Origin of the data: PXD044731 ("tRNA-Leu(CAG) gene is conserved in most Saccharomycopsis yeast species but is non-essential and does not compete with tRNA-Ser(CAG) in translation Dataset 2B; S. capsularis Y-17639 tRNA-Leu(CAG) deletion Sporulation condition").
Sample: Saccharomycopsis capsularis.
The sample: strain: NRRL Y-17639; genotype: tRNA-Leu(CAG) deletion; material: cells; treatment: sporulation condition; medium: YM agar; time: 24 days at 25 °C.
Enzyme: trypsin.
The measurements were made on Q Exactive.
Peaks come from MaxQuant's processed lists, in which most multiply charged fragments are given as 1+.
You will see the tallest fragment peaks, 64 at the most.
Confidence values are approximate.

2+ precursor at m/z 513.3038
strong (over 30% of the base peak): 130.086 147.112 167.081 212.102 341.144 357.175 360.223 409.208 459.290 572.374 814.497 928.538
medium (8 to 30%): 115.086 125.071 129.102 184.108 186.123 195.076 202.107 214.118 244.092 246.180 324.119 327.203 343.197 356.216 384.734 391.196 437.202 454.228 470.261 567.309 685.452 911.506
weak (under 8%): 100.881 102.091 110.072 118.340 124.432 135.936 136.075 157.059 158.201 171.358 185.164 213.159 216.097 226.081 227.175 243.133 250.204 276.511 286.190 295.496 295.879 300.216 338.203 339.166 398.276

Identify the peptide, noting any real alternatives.
PNEILVNVK
Confidence in the match: confident

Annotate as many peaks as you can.
212.10 = b2; 572.37 = y5; 341.14 = b3; 360.22 = y3; 928.54 = y8; 459.29 = y4; 814.50 = y7; 147.11 = y1; 357.18 = internal-NEI; 130.09 = y1-NH3; 327.20 = internal-LVN; 343.20 = y3-NH3; 214.12 = internal-VN; 454.23 = b4; 129.10 = y1-H2O; 685.45 = y6; 244.09 = internal-NE; 246.18 = y2; 184.11 = a2; 470.26 = internal-NEIL; 186.12 = internal-VN-CO; 324.12 = b3-NH3; 195.08 = b2-NH3; 437.20 = b4-NH3; 567.31 = b5; 356.22 = internal-EIL; 911.51 = y8-NH3; 243.13 = internal-EI; 213.16 = internal-LV; 227.18 = internal-IL; 185.16 = internal-LV-CO; 338.20 = internal-EIL-H2O; 339.17 = internal-NEI-H2O; 226.08 = internal-NE-H2O; 216.10 = internal-NE-CO

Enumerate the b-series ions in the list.
b2, b3, b4 and b5.

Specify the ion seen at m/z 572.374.
What appears at m/z 572.374 is y5, namely the last 5 residues (LVNVK), charge 1+.

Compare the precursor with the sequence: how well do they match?
The calculated m/z comes out at 513.3031, for an error of +1.3 ppm.